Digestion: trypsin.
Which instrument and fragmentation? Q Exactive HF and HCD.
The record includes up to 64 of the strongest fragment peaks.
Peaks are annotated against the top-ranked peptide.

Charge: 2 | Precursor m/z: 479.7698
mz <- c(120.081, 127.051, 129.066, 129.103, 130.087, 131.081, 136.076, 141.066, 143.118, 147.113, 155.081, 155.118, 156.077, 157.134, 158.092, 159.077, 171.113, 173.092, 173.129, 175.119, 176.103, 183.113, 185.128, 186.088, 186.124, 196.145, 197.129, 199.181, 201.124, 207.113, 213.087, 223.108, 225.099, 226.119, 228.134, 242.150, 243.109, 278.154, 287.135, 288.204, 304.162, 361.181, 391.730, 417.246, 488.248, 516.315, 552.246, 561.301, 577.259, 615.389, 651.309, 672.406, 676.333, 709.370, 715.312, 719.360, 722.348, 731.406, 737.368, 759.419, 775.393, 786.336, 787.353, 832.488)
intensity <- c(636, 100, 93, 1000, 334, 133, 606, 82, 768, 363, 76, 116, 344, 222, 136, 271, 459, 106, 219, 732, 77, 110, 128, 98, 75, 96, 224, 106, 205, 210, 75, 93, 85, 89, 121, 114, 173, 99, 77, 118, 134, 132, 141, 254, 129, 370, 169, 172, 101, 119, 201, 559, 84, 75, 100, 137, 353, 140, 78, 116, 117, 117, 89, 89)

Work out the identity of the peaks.
a2 = 131.081, b2-18 = 141.066, y1-17 = 158.092, b2 = 159.077, y1 = 175.119, int(GQG) = 243.109, b3 = 287.135, y2 = 304.162, y7-18^2 = 391.730, y3 = 417.246, y4 = 516.315, y5 = 615.389, y6 = 672.406

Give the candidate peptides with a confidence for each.
TGQGVVLER
Estimated probability: 99%
Competing matches: none

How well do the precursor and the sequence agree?
m/z calculated: 479.7694. Resulting error: +0.7 ppm.

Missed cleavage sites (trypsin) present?
Missed sites: 0.